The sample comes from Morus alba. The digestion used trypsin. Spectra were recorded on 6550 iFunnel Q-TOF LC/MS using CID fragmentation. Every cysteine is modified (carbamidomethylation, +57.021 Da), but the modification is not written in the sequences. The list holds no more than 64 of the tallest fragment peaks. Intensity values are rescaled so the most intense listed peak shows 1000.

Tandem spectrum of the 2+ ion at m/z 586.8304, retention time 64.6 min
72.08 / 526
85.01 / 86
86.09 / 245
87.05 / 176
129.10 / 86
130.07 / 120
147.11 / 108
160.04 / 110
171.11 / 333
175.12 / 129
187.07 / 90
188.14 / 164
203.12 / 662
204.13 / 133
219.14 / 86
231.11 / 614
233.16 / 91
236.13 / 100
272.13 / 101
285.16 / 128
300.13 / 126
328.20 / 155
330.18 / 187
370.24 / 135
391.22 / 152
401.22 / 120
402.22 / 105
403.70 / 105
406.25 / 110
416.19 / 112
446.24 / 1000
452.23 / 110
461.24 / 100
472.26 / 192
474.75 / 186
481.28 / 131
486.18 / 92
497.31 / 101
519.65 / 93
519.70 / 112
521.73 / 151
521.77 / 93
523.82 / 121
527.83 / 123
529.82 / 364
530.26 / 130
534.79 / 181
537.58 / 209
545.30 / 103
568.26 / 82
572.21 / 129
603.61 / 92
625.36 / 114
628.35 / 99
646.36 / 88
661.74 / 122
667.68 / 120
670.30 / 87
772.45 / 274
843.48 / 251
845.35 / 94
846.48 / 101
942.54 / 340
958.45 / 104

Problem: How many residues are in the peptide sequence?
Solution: It contains 11 residues.

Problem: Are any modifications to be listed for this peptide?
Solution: Negative.

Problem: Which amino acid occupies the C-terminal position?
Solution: K, that is, lysine.

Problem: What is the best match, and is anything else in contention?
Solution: VMVANLVPAMK
How sure: 99%
Other candidates: none close

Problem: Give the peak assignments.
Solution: 147.11 is y1, 446.24 is y4, 772.45 is y7, 843.48 is y8, 942.54 is y9, 231.11 is b2, 330.18 is b3, 401.22 is b4, 628.35 is b6, 129.10 is y1-H2O, 203.12 is a2, 285.16 is int. VAN, 416.19 is int. MVAN, 72.08 is immonium V, 86.09 is immonium L/I